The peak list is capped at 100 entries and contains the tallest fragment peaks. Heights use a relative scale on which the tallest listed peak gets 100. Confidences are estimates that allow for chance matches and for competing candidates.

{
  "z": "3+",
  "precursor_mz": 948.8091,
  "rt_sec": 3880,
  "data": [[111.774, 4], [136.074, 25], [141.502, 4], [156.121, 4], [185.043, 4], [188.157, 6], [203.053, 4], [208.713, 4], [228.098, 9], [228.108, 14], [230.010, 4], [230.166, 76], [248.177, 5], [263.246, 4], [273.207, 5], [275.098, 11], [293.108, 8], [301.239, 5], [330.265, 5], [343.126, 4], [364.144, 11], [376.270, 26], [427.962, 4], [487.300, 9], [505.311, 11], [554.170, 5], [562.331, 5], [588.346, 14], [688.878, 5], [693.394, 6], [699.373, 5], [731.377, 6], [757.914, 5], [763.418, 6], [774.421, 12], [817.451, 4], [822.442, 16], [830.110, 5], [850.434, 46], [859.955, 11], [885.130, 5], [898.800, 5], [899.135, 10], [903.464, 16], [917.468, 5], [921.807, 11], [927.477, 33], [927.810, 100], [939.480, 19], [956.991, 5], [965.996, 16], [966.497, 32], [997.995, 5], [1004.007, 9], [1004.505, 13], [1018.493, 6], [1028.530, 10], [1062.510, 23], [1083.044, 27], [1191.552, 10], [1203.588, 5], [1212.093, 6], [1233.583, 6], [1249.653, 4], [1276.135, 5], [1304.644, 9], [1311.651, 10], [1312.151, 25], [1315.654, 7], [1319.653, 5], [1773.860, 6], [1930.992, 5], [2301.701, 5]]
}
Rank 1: (+42.01)-SYAEK(+229.16)PDEITK(+229.16)DEWM(+15.99)EK(+229.16) (prob. 99%)
Theoretical neutral mass: 2843.4508 Da; Error: -15.9 ppm; Intensity explained: 65%; Backbone bonds with an ion: 10 of 16; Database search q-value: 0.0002; Organism: Mus musculus; Measured neutral mass: 2843.405 Da
Annotated peaks: p-CH4SO+++ iso1 (927.810), cleaved tag (230.166), b5 (850.434), p-CH4SO+++ (927.477), y12-CH4SO++ iso1 (966.497), y1 (376.270), imm Y (136.074), b7 (1062.510), b12++ (939.480), y12-CH4SO++ (965.996), y5-CH4SO (903.464), a5 (822.442), y3-CH4SO (588.346), b13++ iso1 (1004.505), y4-CH4SO (774.421), b2-H2O (275.098), b3 (364.144), y2 (505.311), b8 (1191.552), b13++ (1004.007), b9 (1304.644), y2-H2O (487.300), b2 (293.108), y6-CH4SO (1018.493), int EK(+229.16)PD (699.373), y12-CH4SO (1930.992), y12++ (997.995)

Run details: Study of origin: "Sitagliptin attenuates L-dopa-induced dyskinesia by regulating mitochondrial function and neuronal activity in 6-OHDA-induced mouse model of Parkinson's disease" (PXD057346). Origin (species): Mus musculus. Experimental condition: run type: fraction series; material: striatum; mixed conditions: vehicle + L-dopa and sitagliptin + L-dopa; fraction: fraction 05. Proteolysis was carried out with trypsin. Data were collected with HCD fragmentation on Orbitrap Exploris 240.